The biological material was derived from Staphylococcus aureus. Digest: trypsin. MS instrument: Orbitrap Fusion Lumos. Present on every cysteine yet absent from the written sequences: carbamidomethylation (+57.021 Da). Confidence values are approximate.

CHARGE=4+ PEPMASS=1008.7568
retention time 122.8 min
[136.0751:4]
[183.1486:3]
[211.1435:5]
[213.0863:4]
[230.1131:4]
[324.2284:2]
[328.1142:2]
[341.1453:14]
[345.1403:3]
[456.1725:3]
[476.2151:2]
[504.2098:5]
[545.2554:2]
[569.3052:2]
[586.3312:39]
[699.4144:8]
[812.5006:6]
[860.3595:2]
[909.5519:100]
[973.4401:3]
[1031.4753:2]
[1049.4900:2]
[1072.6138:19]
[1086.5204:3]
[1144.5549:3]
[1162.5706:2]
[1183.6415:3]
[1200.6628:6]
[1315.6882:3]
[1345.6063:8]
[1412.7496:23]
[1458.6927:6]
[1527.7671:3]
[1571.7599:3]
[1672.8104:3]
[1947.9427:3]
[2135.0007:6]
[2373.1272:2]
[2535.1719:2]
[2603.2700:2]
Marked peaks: 136.0751: imm(Y); 183.1486: int. PL-CO; 211.1435: int. PL; 213.0863: int. DP; 230.1131: int. QT; 324.2284: int. PLL; 328.1142: int. DPD; 341.1453: int. PDQ; 345.1403: int. TNE; 456.1725: int. DPDQ; 504.2098: int. PDQY; 545.2554: b5; 569.3052: y5-NH3; 586.3312: y5; 699.4144: y6; 812.5006: y7; 909.5519: y8; 1031.4753: b9-H2O; 1049.4900: b9; 1072.6138: y9; 1144.5549: b10-H2O; 1162.5706: b10; 1183.6415: y10-NH3; 1200.6628: y10; 1315.6882: y11; 1412.7496: y12; 1527.7671: y13; 2135.0007: b19
Assignment: LSTNEQFQTLITSGHSEFNLSGLDPDQYPLLPQVSR
Certainty: very likely
Other candidates: none found
PTMs: none; Chemical formula: C178H275N47O60; Monoisotopic mass: 4030.9912 Da; Error: +1.7 ppm; Share of listed intensity explained: 87%; Bond coverage: 13 of 35; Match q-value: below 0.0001